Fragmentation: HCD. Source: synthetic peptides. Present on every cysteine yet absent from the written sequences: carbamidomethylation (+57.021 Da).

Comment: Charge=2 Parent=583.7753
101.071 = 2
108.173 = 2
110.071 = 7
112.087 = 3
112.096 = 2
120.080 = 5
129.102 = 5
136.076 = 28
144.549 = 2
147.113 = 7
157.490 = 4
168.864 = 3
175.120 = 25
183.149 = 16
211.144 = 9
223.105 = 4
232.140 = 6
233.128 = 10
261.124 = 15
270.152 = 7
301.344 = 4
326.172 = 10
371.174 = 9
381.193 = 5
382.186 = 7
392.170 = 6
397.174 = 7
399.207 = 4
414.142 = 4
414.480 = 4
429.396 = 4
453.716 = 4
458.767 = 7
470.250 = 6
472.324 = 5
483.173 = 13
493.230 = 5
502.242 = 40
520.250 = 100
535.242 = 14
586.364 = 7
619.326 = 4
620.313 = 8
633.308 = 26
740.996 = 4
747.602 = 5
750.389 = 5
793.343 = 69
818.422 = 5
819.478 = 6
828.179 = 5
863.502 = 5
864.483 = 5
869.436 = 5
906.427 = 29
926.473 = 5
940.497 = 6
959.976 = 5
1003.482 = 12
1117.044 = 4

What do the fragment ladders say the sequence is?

Neutral mass 1165.536 Da (precursor m/z 583.7753, 2+).

y ions, from the C-terminus, starting at water plus a proton (19.018):
y1 175.120: +156.102 = R
y2 232.140: +57.020 = G
y3 392.170: +160.030 = C(+57.02)
y5 633.308: +241.138 = a gap, perhaps L/I + Q
y6 793.343: +160.035 = C(+57.02)
y7 906.427: +113.084 = L/I
y8 1003.482: +97.055 = P
Between the last y ion and the whole peptide (MH+): 163.06 = Y

These singly charged ions give only part of the sequence: YPLC(241.138 Da)CGR. Any L could be I.

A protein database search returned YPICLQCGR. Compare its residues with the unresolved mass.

241.138 Da is LQ, whose residues add up to 241.143.
The whole peptide comes to 1165.537 Da, against 1165.536 measured.

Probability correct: 99%
Fragment annotation: 101.071 = imm. Q | 112.087 = imm. R-NH3 | 136.076 = imm. Y | 175.120 = y1 | 183.149 = PI-CO internal | 211.144 = PI internal | 232.140 = y2 | 233.128 = a2 | 261.124 = b2 | 371.174 = PIC internal | 392.170 = y3 | 397.174 = y6++ | 453.716 = y7++ | 502.242 = y8++ | 633.308 = y5 | 793.343 = y6 | 906.427 = y7 | 1003.482 = y8